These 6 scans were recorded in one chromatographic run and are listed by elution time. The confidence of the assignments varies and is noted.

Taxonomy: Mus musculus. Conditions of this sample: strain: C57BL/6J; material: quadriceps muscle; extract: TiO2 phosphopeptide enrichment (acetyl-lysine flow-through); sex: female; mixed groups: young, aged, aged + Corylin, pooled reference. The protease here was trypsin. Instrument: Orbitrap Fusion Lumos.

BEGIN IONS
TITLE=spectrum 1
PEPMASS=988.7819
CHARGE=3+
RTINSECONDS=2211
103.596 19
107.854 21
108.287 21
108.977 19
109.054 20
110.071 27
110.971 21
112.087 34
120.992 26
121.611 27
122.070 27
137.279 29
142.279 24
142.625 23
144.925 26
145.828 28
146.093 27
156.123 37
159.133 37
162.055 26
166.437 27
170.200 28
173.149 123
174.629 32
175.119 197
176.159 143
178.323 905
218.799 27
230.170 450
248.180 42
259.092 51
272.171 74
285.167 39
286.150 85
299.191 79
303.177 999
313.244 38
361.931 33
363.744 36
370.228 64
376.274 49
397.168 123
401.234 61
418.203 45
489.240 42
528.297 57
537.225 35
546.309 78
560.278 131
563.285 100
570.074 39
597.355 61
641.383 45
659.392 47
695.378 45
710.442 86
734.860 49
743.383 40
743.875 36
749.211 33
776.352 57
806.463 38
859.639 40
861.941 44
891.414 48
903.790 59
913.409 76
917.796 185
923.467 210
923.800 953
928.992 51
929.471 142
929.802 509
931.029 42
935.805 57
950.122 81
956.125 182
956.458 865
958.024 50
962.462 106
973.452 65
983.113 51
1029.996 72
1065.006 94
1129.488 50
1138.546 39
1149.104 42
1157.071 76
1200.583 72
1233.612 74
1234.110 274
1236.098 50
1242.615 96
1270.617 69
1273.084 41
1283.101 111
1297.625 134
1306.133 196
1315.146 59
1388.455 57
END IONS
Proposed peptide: [+229.1629]-S[+79.9663]ASALS[+79.9663]ISGGEEK[+229.1629]SEHSEAADQR
P(correct): 98%
Mods: a TMT 6/10/11-plex tag on the N-terminus, phosphorylation on S1, phosphorylation on S6 and a TMT 6/10/11-plex tag on K13
Share of listed intensity explained: 28%
Backbone bonds with an ion: 12 of 22
Fragment matches:
- 110.071: imm H
- 112.087: imm R-17
- 175.119: y1
- 230.170: whole tag
- 285.167: y2-18
- 286.150: y2-17
- 303.177: y2
- 370.228: b2-98
- 397.168: b1
- 418.203: y3
- 489.240: y4
- 528.297: b4-98
- 537.225: b3-18
- 560.278: y5
- 641.383: b5-98
- 743.875: y11^2
- 776.352: y7
- 913.409: y8
- 956.125: precursor-98^3
- 973.452: y16^2
- 983.113: precursor-17^3
- 1029.996: y17^2
- 1129.488: y10

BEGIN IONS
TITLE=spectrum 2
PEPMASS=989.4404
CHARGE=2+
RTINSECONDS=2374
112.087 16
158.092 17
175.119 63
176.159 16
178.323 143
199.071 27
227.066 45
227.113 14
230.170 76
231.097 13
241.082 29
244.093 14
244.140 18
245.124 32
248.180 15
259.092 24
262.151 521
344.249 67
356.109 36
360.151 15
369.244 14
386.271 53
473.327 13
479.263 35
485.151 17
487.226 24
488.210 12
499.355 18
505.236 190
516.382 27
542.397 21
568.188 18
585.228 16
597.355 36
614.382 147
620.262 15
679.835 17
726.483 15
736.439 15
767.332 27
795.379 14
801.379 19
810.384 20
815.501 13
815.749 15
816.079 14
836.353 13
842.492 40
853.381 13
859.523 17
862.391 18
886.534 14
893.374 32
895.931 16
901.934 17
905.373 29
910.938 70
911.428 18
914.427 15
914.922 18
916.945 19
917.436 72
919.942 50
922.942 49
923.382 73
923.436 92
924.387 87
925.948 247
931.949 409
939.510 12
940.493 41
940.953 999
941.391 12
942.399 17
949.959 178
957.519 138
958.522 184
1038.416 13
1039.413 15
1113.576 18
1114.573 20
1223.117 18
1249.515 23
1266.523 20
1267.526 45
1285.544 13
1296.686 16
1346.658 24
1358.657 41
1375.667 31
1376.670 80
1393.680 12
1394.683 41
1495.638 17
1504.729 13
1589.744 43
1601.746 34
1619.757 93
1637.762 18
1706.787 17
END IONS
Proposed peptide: [+229.1629]-RLDVEDSS[+79.9663]FDQDSR
P(correct): 85%
Other candidates: [+229.1629]-RLDVEDS[+79.9663]SFDQDSR, 15%
Mods: a TMT 6/10/11-plex tag on the N-terminus and phosphorylation on S8
Share of listed intensity explained: 31%
Backbone bonds with an ion: 10 of 13
Fragment matches, assuming the first:
- 112.087: imm R-17
- 158.092: y1-17
- 175.119: y1
- 230.170: whole tag
- 244.140: y2-18
- 245.124: y2-17
- 262.151: y2
- 360.151: y3-17
- 386.271: b1
- 487.226: y4-18
- 488.210: y4-17
- 499.355: b2
- 505.236: y4
- 597.355: b3-17
- 614.382: b3
- 620.262: y5
- 767.332: y6
- 836.353: y7-98
- 842.492: b5
- 893.374: b13-18^2
- 923.382: y8-98
- 939.510: b6-18
- 940.493: b6-17
- 957.519: b6
- 1038.416: y9-98
- 1039.413: y9-98 iso1
- 1113.576: b8-98
- 1114.573: b8-98 iso1
- 1266.523: y11-98
- 1375.667: b10-98

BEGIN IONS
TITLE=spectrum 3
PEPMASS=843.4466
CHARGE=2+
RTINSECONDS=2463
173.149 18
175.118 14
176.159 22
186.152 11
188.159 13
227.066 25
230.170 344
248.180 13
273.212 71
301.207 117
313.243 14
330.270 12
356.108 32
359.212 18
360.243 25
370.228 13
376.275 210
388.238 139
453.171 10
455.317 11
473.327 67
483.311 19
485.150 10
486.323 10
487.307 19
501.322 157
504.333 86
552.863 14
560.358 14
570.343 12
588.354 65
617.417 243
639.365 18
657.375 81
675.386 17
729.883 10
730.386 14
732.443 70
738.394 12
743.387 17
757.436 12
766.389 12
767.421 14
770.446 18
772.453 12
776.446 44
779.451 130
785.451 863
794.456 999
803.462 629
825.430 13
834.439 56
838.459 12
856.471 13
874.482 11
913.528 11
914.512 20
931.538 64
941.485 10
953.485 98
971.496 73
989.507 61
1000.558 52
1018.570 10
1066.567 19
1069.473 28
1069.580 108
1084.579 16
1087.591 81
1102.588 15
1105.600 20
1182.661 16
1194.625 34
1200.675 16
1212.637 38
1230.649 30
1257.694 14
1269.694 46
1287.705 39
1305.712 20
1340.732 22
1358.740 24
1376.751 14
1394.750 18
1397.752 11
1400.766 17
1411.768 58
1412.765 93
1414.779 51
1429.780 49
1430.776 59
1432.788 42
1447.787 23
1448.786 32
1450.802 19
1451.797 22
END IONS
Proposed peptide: [+229.1629]-ASLSS[+79.9663]QADLQK[+229.1629]
P(correct): 95%
Other candidates: [+229.1629]-ASLS[+79.9663]SQADLQK[+229.1629], 5%
Mods: a TMT 6/10/11-plex tag on the N-terminus, phosphorylation on S5 and a TMT 6/10/11-plex tag on K11
Share of listed intensity explained: 51%
Backbone bonds with an ion: 9 of 10
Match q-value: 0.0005
Fragment matches, assuming the first:
- 230.170: whole tag
- 273.212: a1
- 301.207: b1
- 360.243: a2
- 370.228: b2-18
- 376.275: y1
- 388.238: b2
- 473.327: a3
- 483.311: b3-18
- 486.323: y2-18
- 487.307: y2-17
- 501.322: b3
- 504.333: y2
- 560.358: a4
- 570.343: b4-18
- 588.354: b4
- 617.417: y3
- 657.375: b5-98
- 732.443: y4
- 794.456: precursor-98^2
- 834.439: precursor-18^2
- 856.471: b7-98
- 913.528: y6-18
- 914.512: y6-17
- 931.538: y6
- 971.496: b8-98
- 1000.558: y7-98
- 1069.473: b8
- 1084.579: b9-98
- 1087.591: y8-98
- 1200.675: y9-98
- 1212.637: b10-98
- 1287.705: y10-98

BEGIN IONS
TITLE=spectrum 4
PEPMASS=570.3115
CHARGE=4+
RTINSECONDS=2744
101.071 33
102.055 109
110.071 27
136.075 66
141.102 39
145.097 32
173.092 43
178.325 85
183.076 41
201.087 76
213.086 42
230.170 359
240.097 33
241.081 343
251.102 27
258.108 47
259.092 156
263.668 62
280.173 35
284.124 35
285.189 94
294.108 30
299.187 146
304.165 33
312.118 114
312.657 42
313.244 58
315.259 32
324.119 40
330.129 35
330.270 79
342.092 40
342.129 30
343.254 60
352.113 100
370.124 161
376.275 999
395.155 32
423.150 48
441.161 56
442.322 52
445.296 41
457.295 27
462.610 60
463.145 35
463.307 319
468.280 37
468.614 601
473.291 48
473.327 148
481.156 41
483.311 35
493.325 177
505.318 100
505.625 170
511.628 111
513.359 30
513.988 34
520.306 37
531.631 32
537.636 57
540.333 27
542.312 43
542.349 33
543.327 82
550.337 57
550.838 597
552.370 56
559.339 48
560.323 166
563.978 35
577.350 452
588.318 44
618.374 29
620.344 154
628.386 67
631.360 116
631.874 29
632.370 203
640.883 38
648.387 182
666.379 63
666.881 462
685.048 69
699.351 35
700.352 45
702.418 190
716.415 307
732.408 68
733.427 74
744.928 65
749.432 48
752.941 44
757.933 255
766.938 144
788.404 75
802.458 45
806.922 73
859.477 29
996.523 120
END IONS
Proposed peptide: [+229.1629]-IVADK[+229.1629]DYS[+79.9663]VTANSK[+229.1629]
P(correct): 99%
Mods: a TMT 6/10/11-plex tag on the N-terminus, a TMT 6/10/11-plex tag on K5, phosphorylation on S8 and a TMT 6/10/11-plex tag on K14
Share of listed intensity explained: 50%
Backbone bonds with an ion: 12 of 13
Fragment matches:
- 136.075: imm Y
- 145.097: int. TA-28
- 173.092: int. TA
- 230.170: whole tag
- 280.173: y3-18^2
- 315.259: a1
- 343.254: b1
- 376.275: y1
- 442.322: b2
- 445.296: y2-18
- 463.307: y2
- 473.291: int. DK[+229.1629]
- 493.325: b5^2
- 513.359: b3
- 550.838: b6^2
- 559.339: y3-18
- 560.323: y3-17
- 577.350: y3
- 588.318: int. DK[+229.1629]D
- 628.386: b4
- 631.360: y4-17
- 632.370: b7^2
- 648.387: y4
- 666.881: b8-98^2
- 716.415: b9-98^2
- 732.408: y5-17
- 749.432: y5
- 766.938: b10-98^2
- 802.458: b11-98^2
- 806.922: b10-18^2
- 859.477: b12-98^2

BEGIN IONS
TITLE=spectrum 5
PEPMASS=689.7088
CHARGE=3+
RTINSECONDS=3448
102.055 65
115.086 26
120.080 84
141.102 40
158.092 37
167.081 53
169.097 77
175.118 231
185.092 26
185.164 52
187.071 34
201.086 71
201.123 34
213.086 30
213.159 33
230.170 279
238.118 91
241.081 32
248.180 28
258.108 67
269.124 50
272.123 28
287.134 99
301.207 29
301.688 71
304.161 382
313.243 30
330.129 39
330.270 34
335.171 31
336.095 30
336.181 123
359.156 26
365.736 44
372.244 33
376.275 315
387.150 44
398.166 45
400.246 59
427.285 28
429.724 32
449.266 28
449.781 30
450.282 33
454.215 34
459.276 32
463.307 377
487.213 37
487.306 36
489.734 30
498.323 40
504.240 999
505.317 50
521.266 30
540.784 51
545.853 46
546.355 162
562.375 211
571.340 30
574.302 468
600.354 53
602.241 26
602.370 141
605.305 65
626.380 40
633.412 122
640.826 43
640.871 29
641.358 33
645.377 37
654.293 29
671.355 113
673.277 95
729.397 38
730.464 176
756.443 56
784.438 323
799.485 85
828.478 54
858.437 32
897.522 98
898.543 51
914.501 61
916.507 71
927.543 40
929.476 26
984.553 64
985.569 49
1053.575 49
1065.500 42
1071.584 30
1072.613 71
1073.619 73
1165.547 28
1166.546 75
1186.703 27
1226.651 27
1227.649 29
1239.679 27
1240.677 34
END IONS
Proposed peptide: [+229.1629]-AASDPLLSSVS[+79.9663]PAVSK[+229.1629]
P(correct): 99%
Mods: a TMT 6/10/11-plex tag on the N-terminus, phosphorylation on S11 and a TMT 6/10/11-plex tag on K16
Share of listed intensity explained: 40%
Backbone bonds with an ion: 14 of 15
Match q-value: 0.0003
Fragment matches:
- 230.170: whole tag
- 301.207: b1
- 336.095: int. S[+79.9663]PA
- 365.736: y5^2
- 372.244: b2
- 376.275: y1
- 400.246: y6-98^2
- 449.781: y7-98^2
- 450.282: y7-98^2 iso1
- 459.276: b3
- 463.307: y2
- 562.375: y3
- 574.302: b4
- 633.412: y4
- 671.355: b5
- 730.464: y5
- 756.443: a6
- 784.438: b6
- 799.485: y6-98
- 897.522: b7
- 984.553: b8
- 1053.575: b9-18
- 1071.584: b9
- 1072.613: y9-98
- 1073.619: y9-98 iso1
- 1239.679: b11-98
- 1240.677: b11-98 iso1

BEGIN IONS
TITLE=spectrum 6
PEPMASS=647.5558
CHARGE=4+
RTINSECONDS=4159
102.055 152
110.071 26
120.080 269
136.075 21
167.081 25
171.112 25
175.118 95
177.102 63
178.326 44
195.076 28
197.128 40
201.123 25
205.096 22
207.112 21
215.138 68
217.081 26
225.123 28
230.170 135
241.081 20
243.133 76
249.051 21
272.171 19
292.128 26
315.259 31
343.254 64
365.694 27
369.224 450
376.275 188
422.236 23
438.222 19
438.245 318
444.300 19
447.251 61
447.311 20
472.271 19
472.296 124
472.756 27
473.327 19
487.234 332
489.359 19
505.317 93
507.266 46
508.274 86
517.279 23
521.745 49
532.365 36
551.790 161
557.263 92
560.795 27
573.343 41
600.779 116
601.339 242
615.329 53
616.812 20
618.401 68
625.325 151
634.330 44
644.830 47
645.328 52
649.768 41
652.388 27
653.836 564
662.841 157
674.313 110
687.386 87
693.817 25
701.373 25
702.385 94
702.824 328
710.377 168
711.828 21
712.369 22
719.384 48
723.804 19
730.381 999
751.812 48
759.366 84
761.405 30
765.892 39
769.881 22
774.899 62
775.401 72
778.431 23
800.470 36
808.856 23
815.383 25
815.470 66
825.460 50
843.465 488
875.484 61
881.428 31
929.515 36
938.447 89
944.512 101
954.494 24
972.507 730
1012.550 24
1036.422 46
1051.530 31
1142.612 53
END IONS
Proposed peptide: [+229.1629]-LEEELELGFSAS[+79.9663]PPSRS[+79.9663]PPR
P(correct): 80%
Other candidates: [+229.1629]-LEEELELGFSAS[+79.9663]PPS[+79.9663]RSPPR, 15%
Fragment matches, assuming the first:
- 102.055: imm E
- 120.080: imm F
- 171.112: int. LG
- 175.118: y1
- 177.102: int. GF-28
- 205.096: int. GF
- 215.138: int. EL-28
- 225.123: int. EL-18
- 230.170: whole tag
- 243.133: int. EL
- 272.171: y2
- 292.128: int. GFS
- 315.259: a1
- 343.254: b1
- 369.224: y3
- 438.245: y4-98
- 444.300: a2
- 472.296: b2
- 487.234: y8^2
- 521.745: y9-98^2
- 557.263: y10-98^2
- 573.343: a3
- 600.779: y11-98^2
- 601.339: b3
- 649.768: y11^2
- 674.313: y5-18
- 702.385: a4
- 702.824: y13-98^2
- 712.369: b4-18
- 730.381: b4
- 751.812: y13^2
- 759.366: y14-98^2
- 778.431: y7-98
- 815.470: a5
- 825.460: b5-18
- 843.465: b5
- 875.484: y8-98
- 944.512: a6
- 954.494: b6-18
- 972.507: b6
- 1142.612: b8